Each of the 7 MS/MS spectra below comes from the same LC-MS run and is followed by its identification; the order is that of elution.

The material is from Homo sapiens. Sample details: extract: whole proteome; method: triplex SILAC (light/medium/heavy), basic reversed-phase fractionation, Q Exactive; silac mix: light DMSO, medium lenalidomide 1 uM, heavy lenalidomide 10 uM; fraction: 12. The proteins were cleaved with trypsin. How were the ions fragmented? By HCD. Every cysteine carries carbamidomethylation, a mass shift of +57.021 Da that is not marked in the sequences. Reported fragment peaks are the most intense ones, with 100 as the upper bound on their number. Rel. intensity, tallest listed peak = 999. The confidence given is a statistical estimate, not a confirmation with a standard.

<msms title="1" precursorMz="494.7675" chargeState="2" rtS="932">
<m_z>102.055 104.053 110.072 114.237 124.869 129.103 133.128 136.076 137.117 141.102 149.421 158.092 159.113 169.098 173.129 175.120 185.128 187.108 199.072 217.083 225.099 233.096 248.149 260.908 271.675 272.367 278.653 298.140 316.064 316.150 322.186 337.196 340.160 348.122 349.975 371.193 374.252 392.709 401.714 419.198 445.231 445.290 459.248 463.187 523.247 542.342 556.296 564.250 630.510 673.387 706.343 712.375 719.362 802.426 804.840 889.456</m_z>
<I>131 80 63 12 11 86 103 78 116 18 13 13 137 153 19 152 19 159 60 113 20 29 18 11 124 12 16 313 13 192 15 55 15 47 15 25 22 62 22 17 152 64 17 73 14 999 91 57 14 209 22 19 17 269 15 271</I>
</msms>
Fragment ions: 175.12 -> y1 +R, 374.25 -> y3 +AK, 445.29 -> y4 +A, 542.34 -> y5 +P, 271.68 -> y5++, 673.39 -> y6 +M, 337.20 -> y6++, 802.43 -> y7 +E, 401.71 -> y7++, 889.46 -> y8 +S, 445.23 -> y8++, 187.11 -> b2 +VS, 316.15 -> b3 +E, 158.09 -> y1-NH3, 392.71 -> y7-H2O++, 169.10 -> b2-H2O, 298.14 -> b3-H2O, 159.11 -> a2, 199.07 -> int(SE-H2O), 217.08 -> int(SE), 348.12 -> int(SEM), 102.06 -> imm E, 104.05 -> imm M
Peptide call: VSEMPAAKR
Conf.: very strong, 99%

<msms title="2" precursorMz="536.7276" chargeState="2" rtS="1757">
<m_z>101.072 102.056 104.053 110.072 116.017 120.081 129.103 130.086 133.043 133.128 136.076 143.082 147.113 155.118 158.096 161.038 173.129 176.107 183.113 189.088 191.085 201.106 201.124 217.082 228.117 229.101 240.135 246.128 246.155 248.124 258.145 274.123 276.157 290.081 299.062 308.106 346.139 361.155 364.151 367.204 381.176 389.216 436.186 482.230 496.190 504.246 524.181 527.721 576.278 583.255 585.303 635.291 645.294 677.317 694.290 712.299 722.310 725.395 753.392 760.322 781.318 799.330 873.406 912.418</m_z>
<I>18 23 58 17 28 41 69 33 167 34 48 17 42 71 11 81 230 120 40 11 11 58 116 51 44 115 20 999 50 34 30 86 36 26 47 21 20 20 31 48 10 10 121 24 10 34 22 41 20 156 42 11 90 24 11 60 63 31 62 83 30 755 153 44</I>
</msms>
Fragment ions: 147.11 -> y1 +K, 276.16 -> y2 +E, 436.19 -> y3 +C, 583.26 -> y4 +F, 712.30 -> y5 +E, 799.33 -> y6 +S, 912.42 -> y7 +I, 274.12 -> b2 +CI, 361.16 -> b3 +S, 129.10 -> y1-H2O, 130.09 -> y1-NH3, 258.15 -> y2-H2O, 694.29 -> y5-H2O, 781.32 -> y6-H2O, 133.04 -> a1, 246.13 -> a2, 527.72 -> prec-H2O++, 173.13 -> int(IS-CO), 183.11 -> int(IS-H2O), 189.09 -> int(SE-CO), 201.12 -> int(IS), 217.08 -> int(SE), 290.08 -> int(CE), 308.11 -> int(FC), 346.14 -> int(SEF-H2O), 364.15 -> int(SEF), 524.18 -> int(SEFC), 102.06 -> imm E, 120.08 -> imm F
Peptide call: CISEFCEK
Conf.: very strong, 99%
Likely co-fragmented peptide: LGREEPAMSMDANGK (3+), giving 389.22 -> y4, 504.25 -> y5, 585.30 -> b5, 753.39 -> b7

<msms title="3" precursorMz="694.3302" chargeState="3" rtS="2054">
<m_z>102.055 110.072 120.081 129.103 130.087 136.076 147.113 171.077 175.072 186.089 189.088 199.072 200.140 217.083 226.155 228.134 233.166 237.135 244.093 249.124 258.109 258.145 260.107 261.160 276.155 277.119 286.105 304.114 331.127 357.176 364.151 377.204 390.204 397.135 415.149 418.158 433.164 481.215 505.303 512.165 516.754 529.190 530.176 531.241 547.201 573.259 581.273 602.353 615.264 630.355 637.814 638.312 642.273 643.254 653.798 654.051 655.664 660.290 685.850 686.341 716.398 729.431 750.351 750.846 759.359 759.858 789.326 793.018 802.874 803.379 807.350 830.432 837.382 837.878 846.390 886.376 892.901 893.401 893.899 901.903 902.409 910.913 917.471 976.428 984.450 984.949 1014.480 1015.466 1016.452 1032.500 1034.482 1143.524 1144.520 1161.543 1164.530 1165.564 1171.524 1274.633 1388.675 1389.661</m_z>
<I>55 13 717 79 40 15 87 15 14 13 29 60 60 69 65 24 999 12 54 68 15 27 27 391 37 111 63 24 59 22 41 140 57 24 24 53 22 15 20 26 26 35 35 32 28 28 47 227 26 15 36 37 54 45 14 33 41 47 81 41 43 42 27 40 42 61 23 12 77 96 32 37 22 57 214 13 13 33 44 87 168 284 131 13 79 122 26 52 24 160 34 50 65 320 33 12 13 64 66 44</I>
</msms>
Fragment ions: 147.11 -> y1 +K, 276.16 -> y2 +E, 377.20 -> y3 +T, 505.30 -> y4 +K, 602.35 -> y5 +P, 716.40 -> y6 +N, 830.43 -> y7 +N, 917.47 -> y8 +S, 1032.50 -> y9 +D, 516.75 -> y9++, 1161.54 -> y10 +E, 581.27 -> y10++, 1274.63 -> y11 +I, 637.81 -> y11++, 1388.68 -> y12 +N, 759.36 -> y13++ +E, 802.87 -> y14++ +S, 846.39 -> y15++ +S, 910.91 -> y16++ +E, 984.45 -> y17++ +F, 261.16 -> b2 +LF, 390.20 -> b3 +E, 807.35 -> b7, 129.10 -> y1-H2O, 130.09 -> y1-NH3, 258.15 -> y2-H2O, 1014.48 -> y9-H2O, 1015.47 -> y9-NH3, 1143.52 -> y10-H2O, 1144.52 -> y10-NH3, 750.35 -> y13-H2O++, 750.85 -> y13-NH3++, 837.38 -> y15-H2O++, 837.88 -> y15-NH3++, 901.90 -> y16-H2O++, 233.17 -> a2, 175.07 -> int(SS), 189.09 -> int(ES-CO), 199.07 -> int(ES-H2O), 200.14 -> int(NI-CO), 217.08 -> int(ES), 226.16 -> int(PK), 228.13 -> int(NI), 244.09 -> int(EN), 249.12 -> int(FE-CO), 277.12 -> int(FE), 286.11 -> int(ESS-H2O), 304.11 -> int(ESS), 331.13 -> int(SEN), 357.18 -> int(ENI), 364.15 -> int(FES), 418.16 -> int(SSEN), 102.06 -> imm E, 120.08 -> imm F, 638.31 -> y11++ 13C, 759.86 -> y13++ 13C, 803.38 -> y14++ 13C, 902.41 -> y16-H2O++ 13C, 984.95 -> y17++ 13C
Peptide call: LFESSENIEDSNNPKTEK
Conf.: very strong, 99%

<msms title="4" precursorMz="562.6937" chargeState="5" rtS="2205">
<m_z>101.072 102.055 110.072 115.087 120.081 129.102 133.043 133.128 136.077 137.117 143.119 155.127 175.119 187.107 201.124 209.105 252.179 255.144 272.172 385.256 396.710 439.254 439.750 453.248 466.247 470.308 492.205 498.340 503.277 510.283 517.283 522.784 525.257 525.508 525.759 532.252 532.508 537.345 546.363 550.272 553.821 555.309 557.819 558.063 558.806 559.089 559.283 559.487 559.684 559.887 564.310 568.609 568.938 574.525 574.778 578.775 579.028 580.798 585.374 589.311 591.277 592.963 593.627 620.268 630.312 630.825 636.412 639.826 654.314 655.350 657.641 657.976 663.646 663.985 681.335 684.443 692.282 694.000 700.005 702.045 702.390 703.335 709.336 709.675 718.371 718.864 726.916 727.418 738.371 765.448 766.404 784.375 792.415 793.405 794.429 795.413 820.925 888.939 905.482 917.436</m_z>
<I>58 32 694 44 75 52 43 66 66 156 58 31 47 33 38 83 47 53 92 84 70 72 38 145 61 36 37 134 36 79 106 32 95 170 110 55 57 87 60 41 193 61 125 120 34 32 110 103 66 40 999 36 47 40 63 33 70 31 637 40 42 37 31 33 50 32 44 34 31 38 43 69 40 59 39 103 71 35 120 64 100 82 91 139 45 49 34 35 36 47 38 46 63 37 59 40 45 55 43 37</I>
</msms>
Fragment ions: 175.12 -> y1 +R, 272.17 -> y2 +P, 385.26 -> y3 +L, 498.34 -> y4 +L, 585.37 -> y5 +S, 684.44 -> y6 +V, 553.82 -> y10++, 766.40 -> y13++ +CQH, 888.94 -> y16++ +SGT, 592.96 -> y16+++, 209.11 -> b2 +HA, 792.42 -> b7, 396.71 -> b7++, 905.48 -> b8 +I, 453.25 -> b8++, 517.28 -> b9++ +Q, 589.31 -> b11++ +SG, 639.83 -> b12++ +T, 568.61 -> b15+++ +CQH, 663.65 -> b18+++ +PTS, 709.34 -> b19+++ +H, 255.14 -> y2-NH3, 580.80 -> b11-NH3++, 630.83 -> b12-H2O++, 559.09 -> prec-H2O^5, 559.28 -> prec-NH3^5, 101.07 -> imm Q, 102.06 -> imm E, 110.07 -> imm H, 133.04 -> imm C(cam), 559.49 -> prec-NH3^5 13C, 559.68 -> prec-NH3^5 13C2, 559.89 -> prec-NH3^5 13C3, 663.99 -> b18+++ 13C, 709.68 -> b19+++ 13C
Peptide call: HALRAENIQSGTCQHPTSHVSLLPR
Conf.: very strong, 99%

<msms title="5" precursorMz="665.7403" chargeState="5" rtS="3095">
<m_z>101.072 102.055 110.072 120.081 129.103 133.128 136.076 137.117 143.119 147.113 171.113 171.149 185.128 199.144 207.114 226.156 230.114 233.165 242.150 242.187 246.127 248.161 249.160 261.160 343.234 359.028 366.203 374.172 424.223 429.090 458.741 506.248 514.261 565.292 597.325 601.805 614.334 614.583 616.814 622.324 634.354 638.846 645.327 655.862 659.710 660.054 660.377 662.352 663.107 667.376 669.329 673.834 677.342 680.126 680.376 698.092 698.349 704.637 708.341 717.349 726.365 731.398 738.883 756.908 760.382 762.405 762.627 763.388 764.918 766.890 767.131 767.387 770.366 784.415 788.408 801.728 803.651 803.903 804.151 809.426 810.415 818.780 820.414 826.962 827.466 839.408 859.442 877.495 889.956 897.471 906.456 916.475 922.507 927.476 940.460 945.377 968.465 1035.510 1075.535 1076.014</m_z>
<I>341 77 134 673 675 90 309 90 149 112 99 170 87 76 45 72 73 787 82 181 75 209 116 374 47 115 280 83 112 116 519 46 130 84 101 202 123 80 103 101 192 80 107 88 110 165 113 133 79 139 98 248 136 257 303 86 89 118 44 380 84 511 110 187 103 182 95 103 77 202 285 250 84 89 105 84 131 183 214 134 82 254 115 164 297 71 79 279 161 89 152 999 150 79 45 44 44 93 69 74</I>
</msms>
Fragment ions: 147.11 -> y1 +K, 248.16 -> y2 +T, 506.25 -> y4 +EE, 762.41 -> y7 +GAK, 916.48 -> y9 +PG, 458.74 -> y9++, 601.81 -> y12++ +GTQ, 645.33 -> y13++ +S, 673.83 -> y14++ +G, 717.35 -> y15++ +S, 677.34 -> y20+++, 801.73 -> y23+++ +PFE, 261.16 -> b2 +IF, 424.22 -> b3 +Y, 922.51 -> b7, 889.96 -> b14++, 129.10 -> y1-H2O, 514.26 -> y10-NH3++, 708.34 -> y15-H2O++, 233.17 -> a2, 374.17 -> int(EPF), 597.33 -> int(PKEEI), 101.07 -> imm Q, 102.06 -> imm E, 120.08 -> imm F, 136.08 -> imm Y
Peptide call: IFYIKQEPFEPKEEISGSGTQPGGAKEETK
Conf.: strong, 90%

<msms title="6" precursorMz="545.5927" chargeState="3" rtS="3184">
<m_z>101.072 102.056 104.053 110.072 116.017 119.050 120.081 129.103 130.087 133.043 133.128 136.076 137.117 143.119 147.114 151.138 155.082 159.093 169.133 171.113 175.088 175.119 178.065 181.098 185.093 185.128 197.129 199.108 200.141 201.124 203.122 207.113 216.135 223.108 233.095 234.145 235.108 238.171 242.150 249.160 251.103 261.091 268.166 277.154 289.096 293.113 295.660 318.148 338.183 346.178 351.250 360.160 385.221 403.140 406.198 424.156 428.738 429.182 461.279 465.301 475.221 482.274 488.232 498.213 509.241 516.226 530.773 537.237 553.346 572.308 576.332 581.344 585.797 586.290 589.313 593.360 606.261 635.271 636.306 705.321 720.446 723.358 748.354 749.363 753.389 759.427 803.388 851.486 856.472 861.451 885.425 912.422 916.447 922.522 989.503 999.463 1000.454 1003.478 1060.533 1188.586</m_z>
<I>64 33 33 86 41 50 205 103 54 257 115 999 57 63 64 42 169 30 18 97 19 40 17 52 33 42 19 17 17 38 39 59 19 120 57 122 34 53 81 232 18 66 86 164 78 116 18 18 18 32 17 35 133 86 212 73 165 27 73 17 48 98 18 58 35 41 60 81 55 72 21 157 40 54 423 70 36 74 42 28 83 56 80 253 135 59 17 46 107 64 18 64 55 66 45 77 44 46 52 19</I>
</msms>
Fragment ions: 147.11 -> y1 +K, 234.15 -> y2 +S, 461.28 -> y4 +NI, 749.36 -> y6 +CQ, 912.42 -> y7 +Y, 999.46 -> y8 +S, 277.15 -> b2 +LY, 406.20 -> b3 +E, 537.24 -> b4 +M, 636.31 -> b5 +V, 129.10 -> y1-H2O, 130.09 -> y1-NH3, 216.14 -> y2-H2O, 572.31 -> y5-NH3, 705.32 -> b6-H2O, 249.16 -> a2, 509.24 -> a4, 318.15 -> int(MVS), 360.16 -> int(EMV), 403.14 -> int(CQN), 424.16 -> int(YEM), 516.23 -> int(CQNI), 101.07 -> imm Q, 102.06 -> imm E, 104.05 -> imm M, 133.04 -> imm C(cam), 136.08 -> imm Y
Peptide call: LYEMVSYCQNISK
Conf.: very strong, 99%

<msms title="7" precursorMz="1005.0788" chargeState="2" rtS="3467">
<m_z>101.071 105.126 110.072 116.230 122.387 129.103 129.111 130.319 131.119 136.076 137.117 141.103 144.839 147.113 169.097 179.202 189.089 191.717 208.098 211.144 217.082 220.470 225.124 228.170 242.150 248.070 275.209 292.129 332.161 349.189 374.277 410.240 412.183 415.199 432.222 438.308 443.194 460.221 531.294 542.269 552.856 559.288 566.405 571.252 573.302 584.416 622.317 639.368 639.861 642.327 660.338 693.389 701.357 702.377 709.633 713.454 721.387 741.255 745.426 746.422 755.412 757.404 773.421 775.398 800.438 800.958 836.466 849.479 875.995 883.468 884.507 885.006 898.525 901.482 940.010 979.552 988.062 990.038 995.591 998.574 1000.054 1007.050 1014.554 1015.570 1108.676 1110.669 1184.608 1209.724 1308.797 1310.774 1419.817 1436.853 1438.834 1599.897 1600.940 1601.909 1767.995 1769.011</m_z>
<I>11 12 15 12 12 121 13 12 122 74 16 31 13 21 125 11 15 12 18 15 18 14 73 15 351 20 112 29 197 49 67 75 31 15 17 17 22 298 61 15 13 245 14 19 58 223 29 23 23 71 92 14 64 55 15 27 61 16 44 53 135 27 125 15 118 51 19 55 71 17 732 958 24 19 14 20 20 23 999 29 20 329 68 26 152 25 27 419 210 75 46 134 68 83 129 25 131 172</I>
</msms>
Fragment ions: 147.11 -> y1 +K, 275.21 -> y2 +K, 374.28 -> y3 +V, 584.42 -> y5 +PI, 713.45 -> y6 +E, 898.53 -> y8 +GQ, 995.59 -> y9 +P, 1108.68 -> y10 +L, 1209.72 -> y11 +T, 1308.80 -> y12 +V, 1436.85 -> y13 +Q, 1599.90 -> y14 +Y, 1768.00 -> y16 +PA, 884.51 -> y16++, 242.15 -> b2 +LQ, 410.24 -> b4 +PA, 573.30 -> b5 +Y, 701.36 -> b6 +Q, 800.44 -> b7 +V, 901.48 -> b8 +T, 1014.55 -> b9 +L, 129.10 -> y1-H2O, 1419.82 -> y13-NH3, 876.00 -> y16-NH3++, 940.01 -> y17-NH3++, 225.12 -> b2-NH3, 883.47 -> b8-H2O, 141.10 -> int(PA-CO), 169.10 -> int(PA), 211.14 -> int(LP), 228.17 -> int(VK), 292.13 -> int(YQ), 332.16 -> int(PAY), 412.18 -> int(PGQE), 438.31 -> int(PIVK), 460.22 -> int(QPAY), 559.29 -> int(PAYQV), 622.32 -> int(PGQEPI), 660.34 -> int(PAYQVT), 101.07 -> imm Q, 136.08 -> imm Y, 885.01 -> y16++ 13C, 1769.01 -> y16 13C
Peptide call: LQPAYQVTLPGQEPIVKK
Conf.: very strong, 99%